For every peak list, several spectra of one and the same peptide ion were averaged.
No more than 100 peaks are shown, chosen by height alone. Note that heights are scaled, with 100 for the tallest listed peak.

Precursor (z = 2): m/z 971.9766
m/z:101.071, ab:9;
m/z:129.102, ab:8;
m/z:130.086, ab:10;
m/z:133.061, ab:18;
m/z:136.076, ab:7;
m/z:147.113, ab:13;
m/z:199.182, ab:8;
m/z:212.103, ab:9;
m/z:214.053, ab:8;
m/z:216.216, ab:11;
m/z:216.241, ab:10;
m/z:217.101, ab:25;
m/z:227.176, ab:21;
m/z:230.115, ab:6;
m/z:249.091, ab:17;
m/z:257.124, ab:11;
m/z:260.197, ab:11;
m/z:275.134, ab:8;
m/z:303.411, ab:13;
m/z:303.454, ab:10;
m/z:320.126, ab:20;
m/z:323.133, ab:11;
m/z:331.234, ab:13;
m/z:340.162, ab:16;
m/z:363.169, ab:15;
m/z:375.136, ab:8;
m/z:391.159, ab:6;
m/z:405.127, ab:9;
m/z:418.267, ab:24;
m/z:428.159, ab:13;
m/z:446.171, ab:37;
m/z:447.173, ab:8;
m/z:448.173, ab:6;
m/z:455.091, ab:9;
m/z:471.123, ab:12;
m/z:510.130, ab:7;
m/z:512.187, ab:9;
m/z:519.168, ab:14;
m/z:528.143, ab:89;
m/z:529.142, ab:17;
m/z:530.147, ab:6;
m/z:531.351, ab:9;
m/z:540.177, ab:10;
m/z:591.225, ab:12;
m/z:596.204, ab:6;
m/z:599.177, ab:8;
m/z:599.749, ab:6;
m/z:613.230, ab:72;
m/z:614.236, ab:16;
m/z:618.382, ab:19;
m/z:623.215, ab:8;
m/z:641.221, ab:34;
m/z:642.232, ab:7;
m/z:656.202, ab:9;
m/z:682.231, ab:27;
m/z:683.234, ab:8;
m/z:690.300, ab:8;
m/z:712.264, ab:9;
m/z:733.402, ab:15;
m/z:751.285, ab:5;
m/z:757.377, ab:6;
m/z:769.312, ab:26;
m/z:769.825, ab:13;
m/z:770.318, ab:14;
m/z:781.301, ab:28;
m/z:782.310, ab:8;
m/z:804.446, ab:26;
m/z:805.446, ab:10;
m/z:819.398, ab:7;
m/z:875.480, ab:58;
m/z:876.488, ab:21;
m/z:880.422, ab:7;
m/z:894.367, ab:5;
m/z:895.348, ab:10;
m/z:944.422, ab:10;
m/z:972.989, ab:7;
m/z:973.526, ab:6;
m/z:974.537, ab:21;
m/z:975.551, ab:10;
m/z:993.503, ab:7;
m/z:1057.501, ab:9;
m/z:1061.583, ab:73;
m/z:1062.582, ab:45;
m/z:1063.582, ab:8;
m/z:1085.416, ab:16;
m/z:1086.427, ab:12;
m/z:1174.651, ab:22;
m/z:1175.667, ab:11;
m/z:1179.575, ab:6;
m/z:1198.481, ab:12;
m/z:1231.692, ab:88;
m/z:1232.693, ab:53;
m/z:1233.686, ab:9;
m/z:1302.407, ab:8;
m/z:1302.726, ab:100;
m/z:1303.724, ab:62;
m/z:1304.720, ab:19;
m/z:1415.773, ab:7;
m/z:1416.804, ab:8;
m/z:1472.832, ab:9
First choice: TM[+15.9949]AC[+47.9847]GIAGLSVAADSLSAIK [near certain]
Backbone bonds with an ion: 18 of 19; Protein: Formate acetyltransferase 1 (pflB, P09373); Taxon: Escherichia coli; Order not fixed by the main ion series: T1-M2
Assigned peaks: 129.102 (y1-18), 130.086 (y1-17), 147.113 (y1), 249.091 (b2), 260.197 (y2), 320.126 (b3), 331.234 (y3), 418.267 (y4), 471.123 (b4), 510.130 (b5-18), 528.143 (b5), 529.142 (b5+i), 530.147 (b5+2i), 531.351 (y5), 613.230 (a6), 614.236 (a6+i), 618.382 (y6), 623.215 (b6-18), 641.221 (b6), 642.232 (b6+i), 712.264 (b7), 733.402 (y7), 751.285 (b8-18), 804.446 (y8), 805.446 (y8+i), 875.480 (y9), 876.488 (y9+i), 974.537 (y10), 975.551 (y10+i), 1061.583 (y11), 1062.582 (y11+i), 1063.582 (y11+2i), 1174.651 (y12), 1175.667 (y12+i), 1231.692 (y13), 1232.693 (y13+i), 1233.686 (y13+2i), 1302.726 (y14), 1303.724 (y14+i), 1304.720 (y14+2i), 1472.832 (y16)

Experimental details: This one is from Escherichia coli. Ions fragmented via HCD.